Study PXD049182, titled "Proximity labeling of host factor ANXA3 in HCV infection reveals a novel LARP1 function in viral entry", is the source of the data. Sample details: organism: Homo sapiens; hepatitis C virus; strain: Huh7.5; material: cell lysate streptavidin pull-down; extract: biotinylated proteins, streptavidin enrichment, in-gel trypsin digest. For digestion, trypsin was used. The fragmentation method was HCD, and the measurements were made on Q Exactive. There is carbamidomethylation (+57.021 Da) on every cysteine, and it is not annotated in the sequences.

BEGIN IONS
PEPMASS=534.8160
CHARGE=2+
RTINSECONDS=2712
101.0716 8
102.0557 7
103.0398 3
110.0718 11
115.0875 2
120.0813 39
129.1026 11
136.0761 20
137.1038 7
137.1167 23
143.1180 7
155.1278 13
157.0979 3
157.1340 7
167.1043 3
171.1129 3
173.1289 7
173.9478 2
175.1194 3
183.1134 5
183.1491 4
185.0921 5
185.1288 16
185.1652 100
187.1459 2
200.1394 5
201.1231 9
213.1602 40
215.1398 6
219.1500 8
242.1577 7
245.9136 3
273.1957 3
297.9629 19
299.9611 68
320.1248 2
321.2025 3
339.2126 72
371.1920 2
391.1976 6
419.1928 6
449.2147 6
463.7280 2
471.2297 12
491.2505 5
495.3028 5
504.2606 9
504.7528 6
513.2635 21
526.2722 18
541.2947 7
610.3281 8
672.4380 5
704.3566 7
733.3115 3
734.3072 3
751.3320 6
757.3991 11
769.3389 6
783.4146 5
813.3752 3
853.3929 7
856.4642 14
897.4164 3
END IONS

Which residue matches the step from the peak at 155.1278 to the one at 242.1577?
The gap amounts to 87.0299; the matching residue is serine (S) at residue mass 87.0320.

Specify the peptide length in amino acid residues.
It contains 10 residues.

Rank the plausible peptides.
* VIVFDGVPSK(+8) (confidence 0.99)

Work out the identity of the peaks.
Imm-F = 120.0813, internal GV-CO = 129.1026, y1-H2O = 137.1167, y1 = 155.1278, internal GV = 157.0979, internal PS = 185.0921, a2 = 185.1652, b2 = 213.1602, y2 = 242.1577, internal FDG = 320.1248, y3-H2O = 321.2025, y3 = 339.2126, internal VFDG = 419.1928, y5 = 495.3028, y6 = 610.3281, y7 = 757.3991, y8 = 856.4642

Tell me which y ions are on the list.
y1, y2, y3, y5, y6, y7 and y8.

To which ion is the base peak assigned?
For m/z 185.1652, the assignment is a2: the first 2 residues (VI), charge 1+, minus CO.

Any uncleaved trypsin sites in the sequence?
Missed sites: 0.

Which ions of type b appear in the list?
b2.